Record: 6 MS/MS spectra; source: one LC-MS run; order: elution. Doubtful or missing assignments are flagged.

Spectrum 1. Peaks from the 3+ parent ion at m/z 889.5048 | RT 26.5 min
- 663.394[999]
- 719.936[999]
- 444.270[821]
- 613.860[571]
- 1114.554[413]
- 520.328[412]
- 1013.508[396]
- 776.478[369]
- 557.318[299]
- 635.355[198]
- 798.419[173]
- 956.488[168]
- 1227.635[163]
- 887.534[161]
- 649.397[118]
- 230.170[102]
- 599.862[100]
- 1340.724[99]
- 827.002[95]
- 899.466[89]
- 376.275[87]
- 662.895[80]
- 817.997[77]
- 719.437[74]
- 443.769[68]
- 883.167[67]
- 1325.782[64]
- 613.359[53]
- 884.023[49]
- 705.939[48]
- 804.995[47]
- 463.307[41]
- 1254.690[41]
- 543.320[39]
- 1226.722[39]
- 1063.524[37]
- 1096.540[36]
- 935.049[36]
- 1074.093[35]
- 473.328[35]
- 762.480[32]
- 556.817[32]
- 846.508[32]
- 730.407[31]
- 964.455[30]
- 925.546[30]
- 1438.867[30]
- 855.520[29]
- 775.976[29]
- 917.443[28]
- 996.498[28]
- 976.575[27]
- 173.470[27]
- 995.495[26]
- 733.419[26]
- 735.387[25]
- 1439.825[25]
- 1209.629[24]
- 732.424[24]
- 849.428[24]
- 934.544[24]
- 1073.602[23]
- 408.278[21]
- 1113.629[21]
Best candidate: (+229.16)-ANK(+229.16)DPELVLLTGGTYDGSK(+229.16) picked at isotope +1
How sure: high
Next best: none
Peak identities:
- 663.394[999] <b(8)²⁺>
- 719.936[999] <b(9)²⁺>
- 444.270[821] <b(4)²⁺>
- 613.860[571] <b(7)²⁺>
- 1114.554[413] <y(9)>
- 520.328[412] <y(3)>
- 1013.508[396] <y(8)>
- 776.478[369] <b(10)²⁺>
- 557.318[299] <b(6)²⁺>
- 635.355[198] <y(4)>
- 798.419[173] <y(5)>
- 956.488[168] <y(7)>
- 1227.635[163] <y(10)>
- 887.534[161] <b(4)>
- 649.397[118] <unknown>
- 230.170[102] <intact tag>
- 599.862[100] <unknown>
- 1340.724[99] <y(11)>
- 827.002[95] <b(11)²⁺>
- 899.466[89] <y(6)>
- 376.275[87] <y(1)>
- 662.895[80] <unknown>
- 817.997[77] <b(11)-H2O²⁺>
- 719.437[74] <unknown>
- 443.769[68] <unknown>
- 883.167[67] <precursor-H2O³⁺>
- 1325.782[64] <b(8)>
- 613.359[53] <unknown>
- 884.023[49] <b(13)²⁺>
- 705.939[48] <unknown>
- 804.995[47] <unknown>
- 463.307[41] <y(2)>
- 1254.690[41] <unknown>
- 543.320[39] <unknown>
- 1226.722[39] <b(7)>
- 1063.524[37] <unknown>
- 1096.540[36] <y(9)-H2O>
- 935.049[36] <b(14)²⁺ M+1>
- 1074.093[35] <unknown>
- 473.328[35] <unknown>
- 762.480[32] <unknown>
- 556.817[32] <unknown>
- 846.508[32] <b(12)-H2O²⁺>
- 730.407[31] <unknown>
- 964.455[30] <unknown>
- 925.546[30] <b(14)-H2O²⁺>
- 1438.867[30] <b(9)>
- 855.520[29] <b(12)²⁺>
- 775.976[29] <unknown>
- 917.443[28] <unknown>
- 996.498[28] <y(8)-H2O M+1>
- 976.575[27] <unknown>
- 173.470[27] <unknown>
- 995.495[26] <y(8)-H2O>
- 733.419[26] <unknown>
- 735.387[25] <unknown>
- 1439.825[25] <unknown>
- 1209.629[24] <y(10)-H2O>
- 732.424[24] <unknown>
- 849.428[24] <unknown>
- 934.544[24] <b(14)²⁺>
- 1073.602[23] <unknown>
- 408.278[21] <unknown>
- 1113.629[21] <b(6)>

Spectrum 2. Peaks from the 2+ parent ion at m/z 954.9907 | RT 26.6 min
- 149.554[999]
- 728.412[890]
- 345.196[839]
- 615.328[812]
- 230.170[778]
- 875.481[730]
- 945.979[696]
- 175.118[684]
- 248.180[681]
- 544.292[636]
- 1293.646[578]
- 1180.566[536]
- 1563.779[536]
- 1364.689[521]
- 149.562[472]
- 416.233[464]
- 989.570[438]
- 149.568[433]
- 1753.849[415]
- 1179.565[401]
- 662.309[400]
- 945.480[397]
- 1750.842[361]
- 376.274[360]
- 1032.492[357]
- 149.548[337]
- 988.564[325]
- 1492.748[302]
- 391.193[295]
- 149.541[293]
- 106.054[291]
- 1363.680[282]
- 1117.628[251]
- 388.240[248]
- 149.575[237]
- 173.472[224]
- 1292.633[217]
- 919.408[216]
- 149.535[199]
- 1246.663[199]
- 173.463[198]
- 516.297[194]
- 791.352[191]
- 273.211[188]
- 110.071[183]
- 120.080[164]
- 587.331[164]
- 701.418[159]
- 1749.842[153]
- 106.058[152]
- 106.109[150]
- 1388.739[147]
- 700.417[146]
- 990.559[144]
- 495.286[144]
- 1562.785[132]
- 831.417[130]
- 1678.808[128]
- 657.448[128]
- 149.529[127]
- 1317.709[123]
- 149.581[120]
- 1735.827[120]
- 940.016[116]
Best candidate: (+229.16)-DAQALFIQEAAESER picked at isotope +2
How sure: high
Next best: none
Peak identities:
- 149.554[999] <unknown>
- 728.412[890] <b(5)>
- 345.196[839] <b(1)>
- 615.328[812] <b(4)>
- 230.170[778] <intact tag>
- 875.481[730] <b(6)>
- 945.979[696] <precursor-NH3²⁺ M+1>
- 175.118[684] <y(1)>
- 248.180[681] <unknown>
- 544.292[636] <b(3)>
- 1293.646[578] <y(11) M+1>
- 1180.566[536] <y(10) M+1>
- 1563.779[536] <y(14) M+1>
- 1364.689[521] <y(12) M+1>
- 149.562[472] <unknown>
- 416.233[464] <b(2)>
- 989.570[438] <b(7) M+1>
- 149.568[433] <unknown>
- 1753.849[415] <unknown>
- 1179.565[401] <y(10)>
- 662.309[400] <y(6)>
- 945.480[397] <precursor-NH3²⁺>
- 1750.842[361] <unknown>
- 376.274[360] <unknown>
- 1032.492[357] <y(9)>
- 149.548[337] <unknown>
- 988.564[325] <b(7)>
- 1492.748[302] <unknown>
- 391.193[295] <y(3)>
- 149.541[293] <unknown>
- 106.054[291] <unknown>
- 1363.680[282] <y(12)>
- 1117.628[251] <unknown>
- 388.240[248] <a(2)>
- 149.575[237] <unknown>
- 173.472[224] <unknown>
- 1292.633[217] <y(11)>
- 919.408[216] <y(8)>
- 149.535[199] <unknown>
- 1246.663[199] <unknown>
- 173.463[198] <unknown>
- 516.297[194] <a(3)>
- 791.352[191] <y(7)>
- 273.211[188] <unknown>
- 110.071[183] <unknown>
- 120.080[164] <imm. F>
- 587.331[164] <a(4)>
- 701.418[159] <a(5) M+1>
- 1749.842[153] <unknown>
- 106.058[152] <unknown>
- 106.109[150] <unknown>
- 1388.739[147] <unknown>
- 700.417[146] <a(5)>
- 990.559[144] <unknown>
- 495.286[144] <unknown>
- 1562.785[132] <y(14)>
- 831.417[130] <unknown>
- 1678.808[128] <unknown>
- 657.448[128] <unknown>
- 149.529[127] <unknown>
- 1317.709[123] <unknown>
- 149.581[120] <unknown>
- 1735.827[120] <unknown>
- 940.016[116] <unknown>

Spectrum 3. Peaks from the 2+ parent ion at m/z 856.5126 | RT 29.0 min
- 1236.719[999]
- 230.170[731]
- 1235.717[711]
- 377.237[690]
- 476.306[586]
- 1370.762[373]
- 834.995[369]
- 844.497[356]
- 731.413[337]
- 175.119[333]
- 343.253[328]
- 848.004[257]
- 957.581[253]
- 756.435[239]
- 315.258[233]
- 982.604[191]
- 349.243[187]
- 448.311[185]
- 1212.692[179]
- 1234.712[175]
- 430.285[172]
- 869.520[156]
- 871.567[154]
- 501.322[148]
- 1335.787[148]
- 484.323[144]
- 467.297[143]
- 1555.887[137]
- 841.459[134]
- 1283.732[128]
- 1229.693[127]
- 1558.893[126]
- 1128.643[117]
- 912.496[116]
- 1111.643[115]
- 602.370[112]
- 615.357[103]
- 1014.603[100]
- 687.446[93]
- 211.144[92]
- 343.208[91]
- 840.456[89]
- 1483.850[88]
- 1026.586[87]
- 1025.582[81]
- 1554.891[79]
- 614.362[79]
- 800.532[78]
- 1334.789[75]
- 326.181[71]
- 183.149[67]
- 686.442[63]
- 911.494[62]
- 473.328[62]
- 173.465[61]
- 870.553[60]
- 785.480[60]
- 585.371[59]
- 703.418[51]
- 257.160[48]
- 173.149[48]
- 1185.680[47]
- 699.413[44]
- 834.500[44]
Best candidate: (+229.16)-FVPIIAPETAVPAR picked at isotope +2
How sure: high
Next best: none
Peak identities:
- 1236.719[999] <y(12) M+2>
- 230.170[731] <intact tag>
- 1235.717[711] <y(12) M+1>
- 377.237[690] <b(1)>
- 476.306[586] <b(2)>
- 1370.762[373] <unknown>
- 834.995[369] <unknown>
- 844.497[356] <unknown>
- 731.413[337] <unknown>
- 175.119[333] <y(1)>
- 343.253[328] <unknown>
- 848.004[257] <unknown>
- 957.581[253] <unknown>
- 756.435[239] <unknown>
- 315.258[233] <unknown>
- 982.604[191] <unknown>
- 349.243[187] <a(1)>
- 448.311[185] <a(2)>
- 1212.692[179] <unknown>
- 1234.712[175] <y(12)>
- 430.285[172] <unknown>
- 869.520[156] <unknown>
- 871.567[154] <unknown>
- 501.322[148] <unknown>
- 1335.787[148] <unknown>
- 484.323[144] <unknown>
- 467.297[143] <unknown>
- 1555.887[137] <unknown>
- 841.459[134] <y(8) M+1>
- 1283.732[128] <unknown>
- 1229.693[127] <unknown>
- 1558.893[126] <unknown>
- 1128.643[117] <unknown>
- 912.496[116] <y(9) M+1>
- 1111.643[115] <unknown>
- 602.370[112] <unknown>
- 615.357[103] <unknown>
- 1014.603[100] <unknown>
- 687.446[93] <b(4) M+1>
- 211.144[92] <unknown>
- 343.208[91] <y(3)>
- 840.456[89] <y(8)>
- 1483.850[88] <unknown>
- 1026.586[87] <unknown>
- 1025.582[81] <unknown>
- 1554.891[79] <unknown>
- 614.362[79] <y(6)>
- 800.532[78] <unknown>
- 1334.789[75] <unknown>
- 326.181[71] <y(3)-NH3>
- 183.149[67] <unknown>
- 686.442[63] <b(4)>
- 911.494[62] <y(9)>
- 473.328[62] <unknown>
- 173.465[61] <unknown>
- 870.553[60] <unknown>
- 785.480[60] <unknown>
- 585.371[59] <unknown>
- 703.418[51] <unknown>
- 257.160[48] <unknown>
- 173.149[48] <unknown>
- 1185.680[47] <unknown>
- 699.413[44] <unknown>
- 834.500[44] <unknown>

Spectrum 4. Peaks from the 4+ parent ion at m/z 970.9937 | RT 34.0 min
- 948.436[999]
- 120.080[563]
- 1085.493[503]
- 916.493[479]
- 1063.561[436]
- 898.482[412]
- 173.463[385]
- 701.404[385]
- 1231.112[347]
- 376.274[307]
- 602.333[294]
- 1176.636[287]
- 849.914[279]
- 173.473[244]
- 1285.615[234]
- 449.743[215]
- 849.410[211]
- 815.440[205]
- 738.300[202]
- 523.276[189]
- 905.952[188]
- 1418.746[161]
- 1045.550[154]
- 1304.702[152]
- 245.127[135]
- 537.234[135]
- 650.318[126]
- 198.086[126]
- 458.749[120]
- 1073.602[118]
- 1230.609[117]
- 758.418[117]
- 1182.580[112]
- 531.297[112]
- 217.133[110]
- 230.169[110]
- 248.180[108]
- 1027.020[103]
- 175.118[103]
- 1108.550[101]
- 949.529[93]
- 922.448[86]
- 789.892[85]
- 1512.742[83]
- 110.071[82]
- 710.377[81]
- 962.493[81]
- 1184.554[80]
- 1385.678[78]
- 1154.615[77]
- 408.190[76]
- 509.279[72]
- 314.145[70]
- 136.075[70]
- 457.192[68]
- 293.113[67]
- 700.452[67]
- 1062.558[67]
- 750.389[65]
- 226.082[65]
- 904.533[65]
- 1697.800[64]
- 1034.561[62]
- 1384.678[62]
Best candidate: (+229.16)-ATEAVGGTFIQNPFYELLGQQVTVHPIGGAC(+57.02)MSR picked at isotope +3
How sure: high
Next best: none
Peak identities:
- 948.436[999] <y(9)>
- 120.080[563] <imm. F>
- 1085.493[503] <y(10)>
- 916.493[479] <b(8)>
- 1063.561[436] <b(9)>
- 898.482[412] <b(8)-H2O>
- 173.463[385] <unknown>
- 701.404[385] <b(5)>
- 1231.112[347] <y(22)²⁺ M+1>
- 376.274[307] <unknown>
- 602.333[294] <b(4)>
- 1176.636[287] <b(10)>
- 849.914[279] <y(16)²⁺ M+1>
- 173.473[244] <unknown>
- 1285.615[234] <y(12)>
- 449.743[215] <unknown>
- 849.410[211] <y(16)²⁺>
- 815.440[205] <b(7)>
- 738.300[202] <y(7)>
- 523.276[189] <unknown>
- 905.952[188] <y(17)²⁺>
- 1418.746[161] <b(12)>
- 1045.550[154] <b(9)-H2O>
- 1304.702[152] <b(11)>
- 245.127[135] <y(2)-NH3>
- 537.234[135] <int. PFYE>
- 650.318[126] <int. PFYEL>
- 198.086[126] <unknown>
- 458.749[120] <unknown>
- 1073.602[118] <unknown>
- 1230.609[117] <y(22)²⁺>
- 758.418[117] <b(6)>
- 1182.580[112] <unknown>
- 531.297[112] <b(3)>
- 217.133[110] <unknown>
- 230.169[110] <intact tag>
- 248.180[108] <unknown>
- 1027.020[103] <y(19)²⁺>
- 175.118[103] <y(1)>
- 1108.550[101] <y(20)²⁺>
- 949.529[93] <unknown>
- 922.448[86] <unknown>
- 789.892[85] <unknown>
- 1512.742[83] <y(14)>
- 110.071[82] <imm. H>
- 710.377[81] <unknown>
- 962.493[81] <y(18)²⁺>
- 1184.554[80] <y(11)>
- 1385.678[78] <y(13) M+1>
- 1154.615[77] <unknown>
- 408.190[76] <int. PFY>
- 509.279[72] <unknown>
- 314.145[70] <int. GQQ>
- 136.075[70] <imm. Y>
- 457.192[68] <unknown>
- 293.113[67] <int. YE>
- 700.452[67] <unknown>
- 1062.558[67] <unknown>
- 750.389[65] <unknown>
- 226.082[65] <unknown>
- 904.533[65] <unknown>
- 1697.800[64] <y(16)>
- 1034.561[62] <unknown>
- 1384.678[62] <y(13)>

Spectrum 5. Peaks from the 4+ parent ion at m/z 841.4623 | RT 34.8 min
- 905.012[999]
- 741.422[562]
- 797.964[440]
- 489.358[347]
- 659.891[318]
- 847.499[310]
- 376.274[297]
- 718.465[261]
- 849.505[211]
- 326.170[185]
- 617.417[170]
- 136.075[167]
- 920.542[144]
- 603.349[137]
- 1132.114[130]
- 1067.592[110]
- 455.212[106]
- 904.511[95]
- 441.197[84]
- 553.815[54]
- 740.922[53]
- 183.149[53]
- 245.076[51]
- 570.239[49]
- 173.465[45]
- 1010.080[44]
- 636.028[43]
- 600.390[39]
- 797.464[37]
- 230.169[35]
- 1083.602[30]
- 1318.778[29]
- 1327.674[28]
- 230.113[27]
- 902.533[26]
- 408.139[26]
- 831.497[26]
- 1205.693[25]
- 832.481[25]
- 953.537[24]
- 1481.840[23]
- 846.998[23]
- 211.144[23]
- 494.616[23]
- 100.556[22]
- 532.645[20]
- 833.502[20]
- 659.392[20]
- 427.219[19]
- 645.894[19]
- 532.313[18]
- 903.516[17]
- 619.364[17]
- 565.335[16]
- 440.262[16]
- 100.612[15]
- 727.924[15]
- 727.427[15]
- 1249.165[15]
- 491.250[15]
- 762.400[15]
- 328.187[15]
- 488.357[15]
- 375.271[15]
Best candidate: (+229.16)-EK(+229.16)NFEVLYLVDP(+15.99)IDEYAMTQLK(+229.16) picked at isotope +1
How sure: medium
Next best: (+229.16)-EK(+229.16)NFEVLYLVDPIDEYAM(+15.99)TQLK(+229.16) picked at isotope +1 [very low]
The site of the modification is ambiguous.
Peak identities for the first candidate:
- 905.012[999] <b(11)²⁺>
- 741.422[562] <b(8)²⁺>
- 797.964[440] <b(9)²⁺>
- 489.358[347] <y(2)>
- 659.891[318] <b(7)²⁺>
- 847.499[310] <b(10)²⁺>
- 376.274[297] <y(1)>
- 718.465[261] <y(4)>
- 849.505[211] <y(5)>
- 326.170[185] <unknown>
- 617.417[170] <y(3)>
- 136.075[167] <imm. Y>
- 920.542[144] <y(6)>
- 603.349[137] <b(6)²⁺>
- 1132.114[130] <unknown>
- 1067.592[110] <unknown>
- 455.212[106] <unknown>
- 904.511[95] <y(6)-NH3 M+1>
- 441.197[84] <unknown>
- 553.815[54] <b(5)²⁺>
- 740.922[53] <unknown>
- 183.149[53] <unknown>
- 245.076[51] <int. DE>
- 570.239[49] <unknown>
- 173.465[45] <unknown>
- 1010.080[44] <unknown>
- 636.028[43] <unknown>
- 600.390[39] <y(3)-NH3>
- 797.464[37] <unknown>
- 230.169[35] <intact tag>
- 1083.602[30] <y(7)>
- 1318.778[29] <b(7)>
- 1327.674[28] <y(9)>
- 230.113[27] <int. TQ>
- 902.533[26] <y(6)-H2O>
- 408.139[26] <int. DEY>
- 831.497[26] <y(5)-H2O>
- 1205.693[25] <b(6)>
- 832.481[25] <y(5)-NH3>
- 953.537[24] <unknown>
- 1481.840[23] <b(8)>
- 846.998[23] <unknown>
- 211.144[23] <unknown>
- 494.616[23] <unknown>
- 100.556[22] <unknown>
- 532.645[20] <unknown>
- 833.502[20] <unknown>
- 659.392[20] <unknown>
- 427.219[19] <unknown>
- 645.894[19] <unknown>
- 532.313[18] <unknown>
- 903.516[17] <y(6)-NH3>
- 619.364[17] <unknown>
- 565.335[16] <unknown>
- 440.262[16] <unknown>
- 100.612[15] <unknown>
- 727.924[15] <unknown>
- 727.427[15] <unknown>
- 1249.165[15] <unknown>
- 491.250[15] <int. YLVD>
- 762.400[15] <unknown>
- 328.187[15] <int. LVD>
- 488.357[15] <unknown>
- 375.271[15] <unknown>

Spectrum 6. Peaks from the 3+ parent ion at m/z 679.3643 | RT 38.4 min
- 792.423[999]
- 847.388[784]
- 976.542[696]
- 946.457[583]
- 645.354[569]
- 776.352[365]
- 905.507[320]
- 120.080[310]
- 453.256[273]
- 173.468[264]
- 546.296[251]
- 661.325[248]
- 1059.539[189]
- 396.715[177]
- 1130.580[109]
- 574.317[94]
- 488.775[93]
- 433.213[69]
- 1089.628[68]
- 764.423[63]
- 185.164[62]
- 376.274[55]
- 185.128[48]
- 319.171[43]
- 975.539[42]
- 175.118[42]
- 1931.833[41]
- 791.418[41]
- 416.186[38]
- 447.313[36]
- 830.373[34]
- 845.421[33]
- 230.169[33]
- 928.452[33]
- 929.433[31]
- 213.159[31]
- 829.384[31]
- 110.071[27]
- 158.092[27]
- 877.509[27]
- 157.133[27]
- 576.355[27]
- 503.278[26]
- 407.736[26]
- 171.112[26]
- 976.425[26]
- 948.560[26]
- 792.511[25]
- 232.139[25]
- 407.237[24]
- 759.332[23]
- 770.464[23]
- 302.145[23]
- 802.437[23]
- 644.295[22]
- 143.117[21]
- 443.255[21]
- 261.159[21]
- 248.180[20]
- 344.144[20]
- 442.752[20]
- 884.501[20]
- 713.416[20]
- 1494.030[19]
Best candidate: (+229.16)-SWAAFLAIVADDLNSGR picked at isotope +1
How sure: high
Next best: none
Peak identities:
- 792.423[999] <b(5)>
- 847.388[784] <y(8)>
- 976.542[696] <b(7)>
- 946.457[583] <y(9)>
- 645.354[569] <b(4)>
- 776.352[365] <y(7)>
- 905.507[320] <b(6)>
- 120.080[310] <imm. F>
- 453.256[273] <unknown>
- 173.468[264] <unknown>
- 546.296[251] <y(5)>
- 661.325[248] <y(6)>
- 1059.539[189] <y(10)>
- 396.715[177] <unknown>
- 1130.580[109] <y(11)>
- 574.317[94] <b(3)>
- 488.775[93] <unknown>
- 433.213[69] <y(4)>
- 1089.628[68] <b(8)>
- 764.423[63] <a(5)>
- 185.164[62] <int. IV-CO>
- 376.274[55] <unknown>
- 185.128[48] <int. LA>
- 319.171[43] <y(3)>
- 975.539[42] <unknown>
- 175.118[42] <y(1)>
- 1931.833[41] <unknown>
- 791.418[41] <unknown>
- 416.186[38] <y(4)-NH3>
- 447.313[36] <unknown>
- 830.373[34] <unknown>
- 845.421[33] <unknown>
- 230.169[33] <intact tag>
- 928.452[33] <y(9)-H2O>
- 929.433[31] <y(9)-NH3>
- 213.159[31] <int. IV>
- 829.384[31] <y(8)-H2O>
- 110.071[27] <unknown>
- 158.092[27] <y(1)-NH3>
- 877.509[27] <a(6)>
- 157.133[27] <int. LA-CO>
- 576.355[27] <unknown>
- 503.278[26] <b(2)>
- 407.736[26] <unknown>
- 171.112[26] <int. VA>
- 976.425[26] <unknown>
- 948.560[26] <unknown>
- 792.511[25] <unknown>
- 232.139[25] <y(2)>
- 407.237[24] <unknown>
- 759.332[23] <y(7)-NH3>
- 770.464[23] <unknown>
- 302.145[23] <y(3)-NH3>
- 802.437[23] <unknown>
- 644.295[22] <y(6)-NH3>
- 143.117[21] <int. VA-CO>
- 443.255[21] <unknown>
- 261.159[21] <int. FL>
- 248.180[20] <unknown>
- 344.144[20] <int. DDL>
- 442.752[20] <unknown>
- 884.501[20] <unknown>
- 713.416[20] <unknown>
- 1494.030[19] <unknown>

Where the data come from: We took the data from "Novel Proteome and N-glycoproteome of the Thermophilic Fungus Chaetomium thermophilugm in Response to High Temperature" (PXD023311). The sample is from Thermochaetoides thermophila. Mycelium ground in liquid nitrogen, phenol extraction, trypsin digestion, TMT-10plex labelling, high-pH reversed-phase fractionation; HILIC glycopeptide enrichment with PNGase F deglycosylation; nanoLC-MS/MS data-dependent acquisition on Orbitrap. Recorded for this sample: strain: CGMCC 3.17990; material: mycelium; medium: CCM medium; time: 3 days growth; temperature: 30, 50 and 55 °C mixed in one TMT set; fraction: 3. Enzyme: trypsin. Mass spectrometer: Q Exactive Plus. Fragmentation method: HCD.